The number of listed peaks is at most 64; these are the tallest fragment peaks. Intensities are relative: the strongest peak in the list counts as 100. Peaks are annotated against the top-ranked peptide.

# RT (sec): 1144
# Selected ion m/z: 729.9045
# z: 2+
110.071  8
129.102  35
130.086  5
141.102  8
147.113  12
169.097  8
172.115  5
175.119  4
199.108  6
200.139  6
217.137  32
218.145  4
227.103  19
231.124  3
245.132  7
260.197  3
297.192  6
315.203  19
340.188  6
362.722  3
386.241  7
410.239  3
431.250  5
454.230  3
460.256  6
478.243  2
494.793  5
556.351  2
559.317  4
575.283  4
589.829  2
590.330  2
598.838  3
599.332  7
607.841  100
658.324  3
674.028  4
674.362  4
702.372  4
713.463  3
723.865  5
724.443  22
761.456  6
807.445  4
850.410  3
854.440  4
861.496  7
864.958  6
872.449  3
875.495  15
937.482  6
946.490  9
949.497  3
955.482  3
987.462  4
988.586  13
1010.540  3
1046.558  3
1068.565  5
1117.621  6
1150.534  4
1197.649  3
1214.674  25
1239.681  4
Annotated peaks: 147.113 y1 +K | 260.197 y2 +I | 761.456 y7 | 875.495 y8 +N | 988.586 y9 +I | 494.793 y9^2 | 1117.621 y10 +E | 559.317 y10^2 | 1214.674 y11 +P | 607.841 y11^2 | 245.132 b2 +MI | 129.102 y1-H2O | 130.086 y1-NH3 | 1197.649 y11-NH3 | 598.838 y11-H2O^2 | 599.332 y11-NH3^2 | 217.137 a2 | 199.108 int(PE-CO) | 227.103 int(PE) | 340.188 int(IPE) | 454.230 int(PEIN)
Possible identities: {"MIPEINSANKTIK": "99%"}
Formula: C63H111N17O20S; Theoretical neutral mass: 1457.7912 Da; Intensity explained: 59%; Cleavages seen: 7 of 12; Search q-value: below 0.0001; Protein: DNA polymerase I (polA, B2UNN5)

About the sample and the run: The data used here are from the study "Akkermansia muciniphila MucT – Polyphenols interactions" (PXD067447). The sample analysed here came from Akkermansia muciniphila ATCC BAA-835. The sample: strain: MucT (ATCC BAA-835); material: cells; medium: basal medium; treatment: vehicle control; time: 12 h. Cleaved with trypsin. Fragmentation by HCD; spectra measured on Orbitrap Exploris 480.